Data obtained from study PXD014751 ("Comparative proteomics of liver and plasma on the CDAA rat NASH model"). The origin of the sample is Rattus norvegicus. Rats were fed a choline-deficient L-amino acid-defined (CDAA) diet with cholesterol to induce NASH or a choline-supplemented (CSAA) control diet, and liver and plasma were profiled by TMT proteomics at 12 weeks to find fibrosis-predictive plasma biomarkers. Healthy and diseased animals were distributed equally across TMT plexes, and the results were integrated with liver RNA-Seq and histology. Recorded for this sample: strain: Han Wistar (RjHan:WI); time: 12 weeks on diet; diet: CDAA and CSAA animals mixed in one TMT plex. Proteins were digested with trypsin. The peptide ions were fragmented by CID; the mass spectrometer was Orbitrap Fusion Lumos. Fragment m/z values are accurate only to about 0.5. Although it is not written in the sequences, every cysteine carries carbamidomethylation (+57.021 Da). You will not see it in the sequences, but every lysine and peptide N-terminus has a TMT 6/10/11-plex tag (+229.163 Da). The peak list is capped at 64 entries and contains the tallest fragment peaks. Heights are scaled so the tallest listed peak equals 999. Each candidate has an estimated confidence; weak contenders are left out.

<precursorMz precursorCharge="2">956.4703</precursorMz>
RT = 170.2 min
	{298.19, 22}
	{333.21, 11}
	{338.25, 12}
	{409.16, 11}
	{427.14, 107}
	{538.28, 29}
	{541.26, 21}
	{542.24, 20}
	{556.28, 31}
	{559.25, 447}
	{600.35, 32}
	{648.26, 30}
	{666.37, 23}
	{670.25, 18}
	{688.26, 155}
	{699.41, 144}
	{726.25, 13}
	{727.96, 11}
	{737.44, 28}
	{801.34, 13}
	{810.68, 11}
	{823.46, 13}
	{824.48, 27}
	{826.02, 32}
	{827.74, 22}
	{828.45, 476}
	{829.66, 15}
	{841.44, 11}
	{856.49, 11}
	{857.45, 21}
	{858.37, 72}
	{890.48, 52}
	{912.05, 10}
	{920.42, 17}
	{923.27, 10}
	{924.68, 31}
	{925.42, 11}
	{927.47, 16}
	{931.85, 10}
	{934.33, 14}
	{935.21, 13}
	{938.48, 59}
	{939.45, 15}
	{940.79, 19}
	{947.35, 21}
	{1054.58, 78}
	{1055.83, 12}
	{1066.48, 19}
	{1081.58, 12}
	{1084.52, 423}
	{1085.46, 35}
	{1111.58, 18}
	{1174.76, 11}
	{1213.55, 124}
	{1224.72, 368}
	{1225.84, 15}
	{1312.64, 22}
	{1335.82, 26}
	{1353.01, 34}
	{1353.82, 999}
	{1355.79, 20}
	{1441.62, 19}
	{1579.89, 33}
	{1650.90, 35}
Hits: {"QLEVEPEGLEPEAEN": "secure"}
Modifications: only the fixed ones | Chemical formula: C79[13C]4H131N18[15N]O32 | Calculated monoisotopic mass: 1910.9312 Da | Precursor error: -2.7 ppm | Matched intensity: 78% | Cleavages seen: 9 of 14 | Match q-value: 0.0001 | Protein: Lon protease homolog, mitochondrial (Lonp1, Q924S5) | Protein positions: 207-221 | Protein's organism: Rattus norvegicus | Observed mass: 1910.926 Da | Cleavage: one end was not made by the enzyme | Residues whose order the peaks leave open: Q1-E3, P6-E7, P11-E12, E14-N15
Ions assigned: 541.26 is y5-H2O, 559.25 is y5, 600.35 is b3, 688.26 is y6, 699.41 is b4, 828.45 is b5, 858.37 is y8, 1054.58 is b7, 1084.52 is y10, 1085.46 is y10 isotope, 1111.58 is b8, 1213.55 is y11, 1224.72 is b9, 1225.84 is b9 isotope, 1312.64 is y12, 1335.82 is b10-H2O, 1353.82 is b10, 1579.89 is b12, 1650.90 is b13